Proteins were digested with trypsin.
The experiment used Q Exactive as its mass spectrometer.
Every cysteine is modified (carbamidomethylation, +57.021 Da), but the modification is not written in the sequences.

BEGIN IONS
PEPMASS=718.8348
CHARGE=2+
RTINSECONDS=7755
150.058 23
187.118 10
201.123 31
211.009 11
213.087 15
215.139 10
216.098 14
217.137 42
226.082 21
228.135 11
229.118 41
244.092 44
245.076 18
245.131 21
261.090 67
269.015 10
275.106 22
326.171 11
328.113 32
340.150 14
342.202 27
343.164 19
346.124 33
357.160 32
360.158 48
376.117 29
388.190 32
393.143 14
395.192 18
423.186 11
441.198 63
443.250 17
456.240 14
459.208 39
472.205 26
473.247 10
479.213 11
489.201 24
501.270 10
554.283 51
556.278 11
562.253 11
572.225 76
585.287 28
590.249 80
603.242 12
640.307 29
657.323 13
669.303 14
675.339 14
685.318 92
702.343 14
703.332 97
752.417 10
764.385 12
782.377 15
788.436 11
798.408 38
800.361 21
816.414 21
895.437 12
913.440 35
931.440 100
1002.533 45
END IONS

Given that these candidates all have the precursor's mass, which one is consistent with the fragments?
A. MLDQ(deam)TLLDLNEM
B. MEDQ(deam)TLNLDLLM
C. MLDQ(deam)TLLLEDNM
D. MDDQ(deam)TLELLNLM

Candidate A.

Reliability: 0.98
Ions assigned: 150.058: y1; 393.143: y3; 245.131: b2; 360.158: b3; 489.201: b4; 590.249: b5; 703.332: b6; 816.414: b7; 931.440: b8; 261.090: y2-H2O; 376.117: y3-NH3; 603.242: y5-H2O; 685.318: b6-H2O; 798.408: b7-H2O; 913.440: b8-H2O; 217.137: a2; 562.253: a5; 675.339: a6; 201.123: internal LD-CO; 215.139: internal TL; 216.098: internal NE-CO; 226.082: internal NE-H2O; 228.135: internal LN; 229.118: internal LD; 244.092: internal NE; 245.076: internal DQ(deam); 328.113: internal DQ(deam)T-H2O; 342.202: internal LLD; 346.124: internal DQ(deam)T; 443.250: internal TLLD; 459.208: internal LDQ(deam)T; 472.205: internal DLNE